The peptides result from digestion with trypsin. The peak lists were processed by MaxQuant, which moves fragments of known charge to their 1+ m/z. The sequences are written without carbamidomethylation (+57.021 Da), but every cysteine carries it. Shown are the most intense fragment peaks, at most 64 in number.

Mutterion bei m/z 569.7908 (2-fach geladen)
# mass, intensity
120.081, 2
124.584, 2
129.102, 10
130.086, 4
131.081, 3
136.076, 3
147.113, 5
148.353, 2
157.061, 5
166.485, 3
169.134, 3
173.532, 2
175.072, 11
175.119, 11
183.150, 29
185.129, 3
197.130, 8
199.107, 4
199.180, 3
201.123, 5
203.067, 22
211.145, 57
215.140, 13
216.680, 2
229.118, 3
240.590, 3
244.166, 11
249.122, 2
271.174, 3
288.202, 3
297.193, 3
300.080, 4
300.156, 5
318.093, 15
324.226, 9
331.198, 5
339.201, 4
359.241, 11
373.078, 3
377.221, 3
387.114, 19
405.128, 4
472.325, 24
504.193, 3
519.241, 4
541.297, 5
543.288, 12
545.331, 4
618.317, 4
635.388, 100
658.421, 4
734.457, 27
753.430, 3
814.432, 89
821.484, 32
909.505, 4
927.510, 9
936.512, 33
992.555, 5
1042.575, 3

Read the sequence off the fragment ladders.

Precursor neutral mass is 1137.567 Da (m/z 569.7908, charge state 2+).

From the C-terminus, the y series, with water plus one proton (19.018) as its origin:
y1 175.119: +156.101 = R
y2 288.202: +113.083 = L/I
y3 359.241: +71.039 = A
y4 472.325: +113.084 = L/I
y5 635.388: +163.063 = Y
y6 734.457: +99.069 = V
y7 821.484: +87.027 = S
y8 936.512: +115.028 = D
From the last y ion up to MH+: 202.06 = a gap that could be A + M, or D + S

b series, N-terminal end first, starting from the mass of a proton (1.007):
b2 203.067: +202.060 = a gap that could be A + M, or D + S
b3 318.093: +115.026 = D
b4 405.128: +87.035 = S
b5 504.193: +99.065 = V

Together the steps give [202.060 Da]DSVYLALR, with each open stretch written as its mass. Mass does not tell L from I, so L stands for either.

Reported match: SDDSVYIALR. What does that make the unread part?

SD weighs 202.059, for the gap of 202.060.
Its calculated mass is 1137.567 Da, and the precursor gives 1137.567.

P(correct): 0.99
Fragment ions:
y1+ 175.12
y2+ 288.20
y3+ 359.24
y4+ 472.33
y5+ 635.39
y6+ 734.46
y7+ 821.48
y8+ 936.51
b2+ 203.07
b3+ 318.09
b4+ 405.13
b5+ 504.19
y2-NH3+ 271.17
b3-H2O+ 300.08
b4-H2O+ 387.11
a2+ 175.07
int IA 185.13
immonium Y 136.08